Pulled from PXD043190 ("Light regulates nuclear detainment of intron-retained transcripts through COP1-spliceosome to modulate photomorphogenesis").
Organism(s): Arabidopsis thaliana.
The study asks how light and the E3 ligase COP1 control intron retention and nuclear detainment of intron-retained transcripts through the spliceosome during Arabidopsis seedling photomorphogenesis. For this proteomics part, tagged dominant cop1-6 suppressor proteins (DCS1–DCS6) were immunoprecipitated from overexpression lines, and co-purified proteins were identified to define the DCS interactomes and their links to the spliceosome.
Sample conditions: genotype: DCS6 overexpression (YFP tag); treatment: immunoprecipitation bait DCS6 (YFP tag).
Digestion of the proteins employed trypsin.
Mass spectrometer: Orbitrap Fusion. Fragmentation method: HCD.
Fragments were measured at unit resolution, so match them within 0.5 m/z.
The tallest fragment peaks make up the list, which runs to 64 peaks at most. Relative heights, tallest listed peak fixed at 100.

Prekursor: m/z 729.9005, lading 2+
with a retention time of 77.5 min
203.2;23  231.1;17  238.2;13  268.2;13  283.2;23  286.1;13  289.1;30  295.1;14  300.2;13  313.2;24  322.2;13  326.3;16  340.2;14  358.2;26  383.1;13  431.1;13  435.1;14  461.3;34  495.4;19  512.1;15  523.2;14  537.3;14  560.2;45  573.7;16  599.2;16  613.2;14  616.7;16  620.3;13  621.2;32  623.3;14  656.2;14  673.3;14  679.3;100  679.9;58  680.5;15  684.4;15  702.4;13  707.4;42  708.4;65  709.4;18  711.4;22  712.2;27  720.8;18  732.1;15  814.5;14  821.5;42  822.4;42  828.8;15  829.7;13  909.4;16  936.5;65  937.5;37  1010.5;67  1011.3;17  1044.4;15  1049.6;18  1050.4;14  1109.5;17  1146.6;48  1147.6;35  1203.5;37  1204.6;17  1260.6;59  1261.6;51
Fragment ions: 322.2 -> y2, 708.4 -> y6, 821.5 -> y7, 936.5 -> y8, 1049.6 -> y9, 1146.6 -> y10, 573.7 -> y10^2, 1203.5 -> y11, 1260.6 -> y12, 679.3 -> y13^2, 313.2 -> b4, 523.2 -> b6, 238.2 -> b3-H2O, 295.1 -> b4-H2O, 620.3 -> b7-H2O, 495.4 -> a6, 720.8 -> parent-H2O^2, 709.4 -> y6 13C, 937.5 -> y8 13C, 1050.4 -> y9 13C, 1147.6 -> y10 13C, 1204.6 -> y11 13C, 1261.6 -> y12 13C
Putative peptide: TPGGPLDLSSVLFR, 99%
PTMs: none
Mass error: -0.9 ppm
Neutral mass: 1457.786 Da
Termini: one end was not made by the enzyme